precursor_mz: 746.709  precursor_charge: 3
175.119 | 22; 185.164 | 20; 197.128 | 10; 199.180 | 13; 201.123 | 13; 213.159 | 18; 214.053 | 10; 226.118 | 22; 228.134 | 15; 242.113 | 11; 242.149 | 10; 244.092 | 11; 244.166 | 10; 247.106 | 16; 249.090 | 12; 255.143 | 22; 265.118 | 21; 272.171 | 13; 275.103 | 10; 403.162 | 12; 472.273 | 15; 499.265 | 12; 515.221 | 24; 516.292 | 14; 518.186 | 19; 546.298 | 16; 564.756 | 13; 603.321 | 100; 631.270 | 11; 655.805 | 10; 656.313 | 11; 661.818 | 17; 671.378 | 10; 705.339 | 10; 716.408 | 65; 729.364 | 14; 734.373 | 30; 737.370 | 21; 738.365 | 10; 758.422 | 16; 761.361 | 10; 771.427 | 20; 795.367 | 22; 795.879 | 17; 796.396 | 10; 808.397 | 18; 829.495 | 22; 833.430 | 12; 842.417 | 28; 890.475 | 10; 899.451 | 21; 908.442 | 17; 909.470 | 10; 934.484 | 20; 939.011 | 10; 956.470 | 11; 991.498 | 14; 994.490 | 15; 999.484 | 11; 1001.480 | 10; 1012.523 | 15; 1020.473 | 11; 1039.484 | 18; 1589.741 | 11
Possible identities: {"EYQDLKLEM[+15.9949]DQLIGSINGR": 0.90}
Elemental formula: C95H156N26O34S; Theoretical neutral mass: 2237.0998 Da; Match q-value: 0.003; Protein match: Trehalose-6-phosphate synthase (100120006, A0A7M7IZH9); Protein positions: 343-361; Protein's organism: Nasonia vitripennis; Order taken from the database: E1-Q3, D4-L7, E8-Q11, S15-G18
Annotated peaks:
y(1)	175.119
y(5)	546.298
y(6)	603.321
y(7)	716.408
y(8)	829.495
y(16)^2	909.470
b(7)	890.475
b(2)-18	275.103
b(3)-18	403.162
b(4)-18	518.186
b(5)-18	631.270
b(8)-18	1001.480
a(2)	265.118

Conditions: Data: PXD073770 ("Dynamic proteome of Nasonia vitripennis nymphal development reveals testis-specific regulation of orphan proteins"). The material is from Nasonia vitripennis. The protein sample was treated with trypsin for digestion. Instrument of acquisition: Q Exactive HF.